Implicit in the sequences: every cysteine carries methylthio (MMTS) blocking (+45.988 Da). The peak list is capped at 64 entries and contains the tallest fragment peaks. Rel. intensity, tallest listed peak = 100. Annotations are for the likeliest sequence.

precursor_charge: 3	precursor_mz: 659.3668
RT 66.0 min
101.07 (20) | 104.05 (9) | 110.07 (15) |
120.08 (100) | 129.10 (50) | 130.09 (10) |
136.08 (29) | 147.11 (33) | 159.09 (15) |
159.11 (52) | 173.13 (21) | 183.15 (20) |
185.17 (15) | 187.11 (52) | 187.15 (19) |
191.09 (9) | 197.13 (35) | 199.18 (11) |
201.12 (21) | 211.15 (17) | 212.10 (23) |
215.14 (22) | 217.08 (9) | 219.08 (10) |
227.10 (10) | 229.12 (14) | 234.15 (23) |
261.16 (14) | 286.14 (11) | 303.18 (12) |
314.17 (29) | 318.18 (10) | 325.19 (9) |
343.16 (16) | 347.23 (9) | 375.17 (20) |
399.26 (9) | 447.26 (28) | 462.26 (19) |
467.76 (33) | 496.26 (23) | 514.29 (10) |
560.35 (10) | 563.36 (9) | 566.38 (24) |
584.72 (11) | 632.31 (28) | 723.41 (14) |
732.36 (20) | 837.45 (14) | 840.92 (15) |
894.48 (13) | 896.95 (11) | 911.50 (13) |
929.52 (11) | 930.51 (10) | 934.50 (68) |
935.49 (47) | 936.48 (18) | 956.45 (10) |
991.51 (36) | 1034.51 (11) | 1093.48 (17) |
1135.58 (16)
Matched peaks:
| m/z | ion |
|---|---|
| 147.11 | y1 |
| 261.16 | y2 |
| 447.26 | y4 |
| 560.35 | y5 |
| 723.41 | y6 |
| 837.45 | y7 |
| 934.50 | y8 |
| 467.76 | y8++ |
| 929.52 | b8 |
| 129.10 | y1-H2O |
| 130.09 | y1-NH3 |
| 563.36 | b5-H2O |
| 911.50 | b8-H2O |
| 215.14 | a2 |
| 325.19 | internal-PLN |
| 375.17 | internal-PNY |
| 120.08 | F immonium |
| 136.08 | Y immonium |
Proposed peptide: ELKPLNFSIPNYISVNK - near certain
PTMs: none
Chemical formula: C92H146N22O26
Error: +0.4 ppm
Explained intensity: 36%
Backbone bonds with an ion: 8 of 16
Protein: Translation initiation factor IF-2, mitochondrial (IFM1, P25038)
Observed mass: 1975.079 Da
Residues whose order the peaks leave open: E1-S8, S14-V15

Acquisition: The specimen is from Saccharomyces cerevisiae. Experimental condition: material: mitochondria; method: Orbitrap Exploris 480, DDA positive mode. The peptides come from proteins digested with trypsin.